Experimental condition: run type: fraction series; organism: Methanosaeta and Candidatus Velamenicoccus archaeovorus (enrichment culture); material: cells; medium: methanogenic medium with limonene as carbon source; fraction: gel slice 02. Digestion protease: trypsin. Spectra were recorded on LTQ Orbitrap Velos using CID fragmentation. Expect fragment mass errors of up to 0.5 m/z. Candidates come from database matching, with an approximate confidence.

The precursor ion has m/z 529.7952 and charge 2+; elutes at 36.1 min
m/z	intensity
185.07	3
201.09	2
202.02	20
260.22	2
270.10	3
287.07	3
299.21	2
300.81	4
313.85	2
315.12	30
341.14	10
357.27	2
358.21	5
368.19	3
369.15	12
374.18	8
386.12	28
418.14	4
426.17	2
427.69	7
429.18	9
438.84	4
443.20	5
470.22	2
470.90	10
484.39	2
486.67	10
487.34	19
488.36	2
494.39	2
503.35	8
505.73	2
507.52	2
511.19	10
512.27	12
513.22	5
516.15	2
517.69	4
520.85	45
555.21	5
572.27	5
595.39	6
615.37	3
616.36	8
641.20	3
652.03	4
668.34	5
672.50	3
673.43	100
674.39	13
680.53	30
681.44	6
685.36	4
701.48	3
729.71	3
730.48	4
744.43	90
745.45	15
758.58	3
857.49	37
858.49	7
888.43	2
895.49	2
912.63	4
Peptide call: SNLAGEINLK (0.99)
Mods: none; Calculated mass: 1057.5768 Da; Explained intensity: 73%; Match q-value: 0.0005; Measured neutral mass: 1057.576 Da
Matched peaks: y2 +LK 260.22 | y3 +N 374.18 | y4 +I 487.34 | y5 +E 616.36 | y6 +G 673.43 | y7 +A 744.43 | y8 +L 857.49 | y8 2+ 429.18 | b2 +SN 202.02 | b3 +L 315.12 | b4 +A 386.12 | b5 +G 443.20 | b6 +E 572.27 | b7 +I 685.36 | y3-NH3 357.27 | b2-NH3 185.07 | b4-H2O 368.19 | b4-NH3 369.15 | b5-NH3 426.17 | b6-NH3 555.21 | b7-NH3 668.34 | b9-NH3 895.49 | a3 287.07 | a4 358.21 | precursor-H2O 2+ 520.85 | y4 13C 488.36 | y6 13C 674.39 | y7 13C 745.45 | y8 13C 858.49